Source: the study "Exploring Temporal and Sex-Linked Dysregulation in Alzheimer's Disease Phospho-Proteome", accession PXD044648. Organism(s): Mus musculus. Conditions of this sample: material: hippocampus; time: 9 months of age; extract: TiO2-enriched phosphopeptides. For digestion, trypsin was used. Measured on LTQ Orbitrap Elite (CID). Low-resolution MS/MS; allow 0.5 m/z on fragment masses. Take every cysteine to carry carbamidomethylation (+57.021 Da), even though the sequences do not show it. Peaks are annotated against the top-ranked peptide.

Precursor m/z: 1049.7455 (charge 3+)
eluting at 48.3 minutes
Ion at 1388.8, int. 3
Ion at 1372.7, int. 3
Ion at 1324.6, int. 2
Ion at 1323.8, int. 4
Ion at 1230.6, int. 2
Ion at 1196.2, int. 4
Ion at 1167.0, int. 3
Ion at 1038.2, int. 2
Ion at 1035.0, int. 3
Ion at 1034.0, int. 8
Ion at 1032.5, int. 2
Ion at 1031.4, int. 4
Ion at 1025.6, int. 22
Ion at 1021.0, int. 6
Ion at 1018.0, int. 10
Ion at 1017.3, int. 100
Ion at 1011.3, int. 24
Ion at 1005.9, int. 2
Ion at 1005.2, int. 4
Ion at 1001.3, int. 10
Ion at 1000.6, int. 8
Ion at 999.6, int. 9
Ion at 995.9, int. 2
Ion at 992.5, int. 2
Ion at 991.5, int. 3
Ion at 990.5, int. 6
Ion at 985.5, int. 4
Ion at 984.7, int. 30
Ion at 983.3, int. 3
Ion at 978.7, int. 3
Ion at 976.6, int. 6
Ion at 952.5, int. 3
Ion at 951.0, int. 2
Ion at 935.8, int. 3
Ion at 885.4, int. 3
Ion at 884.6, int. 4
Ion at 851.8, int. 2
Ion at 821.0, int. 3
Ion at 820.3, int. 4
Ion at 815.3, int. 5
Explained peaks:
  983.3 y_8
  1025.6 y_16^2+
  1167.0 y_19^2+
  815.3 b_9
  999.6 b_19^2+
  1001.3 b_27^3+
  976.6 y_16-98^2+
  1034.0 b_20-98^2+
  1230.6 b_23-98^2+
  1323.8 b_25-98^2+
  1017.3 precursor-98^3+
Leading candidate: RGGGGGDEEPGEYQHIQTES(+79.97)PES(+79.97)ADEQK [moderate, 75%]; alternatively RGGGGGDEEPGEYQHIQT(+79.97)ESPES(+79.97)ADEQK [very low, 10%]
The fragments leave the site open.
Species: Mus musculus; Neutral mass: 3146.215 Da